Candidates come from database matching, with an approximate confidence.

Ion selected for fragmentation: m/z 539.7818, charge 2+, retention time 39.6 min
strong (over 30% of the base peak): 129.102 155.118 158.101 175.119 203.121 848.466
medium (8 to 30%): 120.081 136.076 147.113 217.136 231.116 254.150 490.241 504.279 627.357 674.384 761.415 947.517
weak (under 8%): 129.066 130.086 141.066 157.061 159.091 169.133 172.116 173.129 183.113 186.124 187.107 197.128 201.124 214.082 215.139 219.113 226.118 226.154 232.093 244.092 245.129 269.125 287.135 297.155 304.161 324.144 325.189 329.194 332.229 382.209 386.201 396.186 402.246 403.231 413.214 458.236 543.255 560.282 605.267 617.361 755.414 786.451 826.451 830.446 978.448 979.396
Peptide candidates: {"MVSSGLTVER": "firm, 99%"}
Mass error: +0.2 ppm
Bond coverage: 9 of 9
Protein: NADH oxidase (TDE_0096, Q73RJ2)
Observed mass: 1077.549 Da
Residues the ladder does not order: none
Explained peaks:
175.119 → y(1)
203.121 → a(2)
214.082 → int. SSG-18
231.116 → b(2)
232.093 → int. SSG
287.135 → y(2)-17
304.161 → y(2)
386.201 → y(3)-17
403.231 → y(3)
504.279 → y(4)
617.361 → y(5)
674.384 → y(6)
761.415 → y(7)
947.517 → y(9)

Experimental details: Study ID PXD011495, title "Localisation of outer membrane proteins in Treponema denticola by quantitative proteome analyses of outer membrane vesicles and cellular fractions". The biological source of the sample is Treponema denticola ATCC 35405. Recorded for this sample: strain: ATCC 35405. The sample was digested using trypsin. The data come from Q Exactive.